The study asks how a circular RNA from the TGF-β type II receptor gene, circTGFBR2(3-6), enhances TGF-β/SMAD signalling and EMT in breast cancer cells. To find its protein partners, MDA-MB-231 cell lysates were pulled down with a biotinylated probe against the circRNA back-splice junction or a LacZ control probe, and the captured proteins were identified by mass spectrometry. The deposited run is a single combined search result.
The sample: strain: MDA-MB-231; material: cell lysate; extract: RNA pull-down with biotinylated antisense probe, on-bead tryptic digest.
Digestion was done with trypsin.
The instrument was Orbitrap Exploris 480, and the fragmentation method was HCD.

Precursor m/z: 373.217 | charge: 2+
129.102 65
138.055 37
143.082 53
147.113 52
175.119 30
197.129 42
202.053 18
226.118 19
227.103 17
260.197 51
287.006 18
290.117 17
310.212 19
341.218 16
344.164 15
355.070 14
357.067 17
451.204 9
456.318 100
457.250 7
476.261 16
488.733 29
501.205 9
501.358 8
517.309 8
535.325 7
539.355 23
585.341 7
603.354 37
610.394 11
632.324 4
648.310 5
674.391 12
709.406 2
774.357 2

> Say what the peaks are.
ion	m/z
y1 +K	147.113
y2 +L	260.197
y4 +PV	456.318
y5 +M[+15.9949]	603.354
y6 +A	674.391
b2 +AA	143.082
b3 +M[+15.9949]	290.117
y1-H2O	129.102
y5-CH4SO	539.355
y6-CH4SO	610.394
b3-CH4SO	226.118
b6-CH4SO	535.325
prec-CH4SO++	341.218
int(PV)	197.129
int(PVL)	310.212
int(M[+15.9949]PV)	344.164
int(M[+15.9949]PVL)	457.250

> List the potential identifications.
AAM[+15.9949]PVLK
Confidence in the match: 0.99